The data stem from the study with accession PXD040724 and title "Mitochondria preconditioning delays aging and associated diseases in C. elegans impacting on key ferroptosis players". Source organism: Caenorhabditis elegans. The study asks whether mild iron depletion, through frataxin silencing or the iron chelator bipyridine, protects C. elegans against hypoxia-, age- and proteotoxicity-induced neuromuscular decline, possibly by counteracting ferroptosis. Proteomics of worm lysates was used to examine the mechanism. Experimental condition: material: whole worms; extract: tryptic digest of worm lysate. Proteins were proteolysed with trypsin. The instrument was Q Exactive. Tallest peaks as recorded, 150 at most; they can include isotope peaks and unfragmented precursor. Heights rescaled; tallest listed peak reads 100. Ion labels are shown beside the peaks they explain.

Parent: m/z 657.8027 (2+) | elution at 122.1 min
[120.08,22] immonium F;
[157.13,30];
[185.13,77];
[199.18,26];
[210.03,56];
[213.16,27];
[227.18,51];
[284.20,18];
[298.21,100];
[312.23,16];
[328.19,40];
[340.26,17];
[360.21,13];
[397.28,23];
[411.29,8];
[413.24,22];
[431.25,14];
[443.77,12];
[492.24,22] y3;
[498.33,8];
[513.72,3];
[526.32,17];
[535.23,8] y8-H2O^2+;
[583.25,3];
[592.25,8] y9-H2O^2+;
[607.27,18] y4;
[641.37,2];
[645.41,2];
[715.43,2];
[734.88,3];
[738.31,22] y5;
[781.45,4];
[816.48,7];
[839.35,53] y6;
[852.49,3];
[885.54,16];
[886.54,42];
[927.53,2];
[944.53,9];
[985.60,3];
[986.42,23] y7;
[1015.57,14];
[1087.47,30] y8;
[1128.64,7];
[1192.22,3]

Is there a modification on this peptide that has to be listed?
No.

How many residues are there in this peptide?
It has 10 residues.

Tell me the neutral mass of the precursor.
1313.591 Da, i.e. (m/z − 1.00728) × 2.

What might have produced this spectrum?
LNTFTMDMWR
Conf.: 0.99

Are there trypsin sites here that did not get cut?
It has none.

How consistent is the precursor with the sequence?
The theoretical value, m/z 657.8021, yields a relative error of +0.9 ppm.

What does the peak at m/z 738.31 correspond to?
At m/z 738.31 the ion is y5, which denotes the last 5 residues (MDMWR), charge 1+.

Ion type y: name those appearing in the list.
y3, y4, y5, y6, y7 and y8.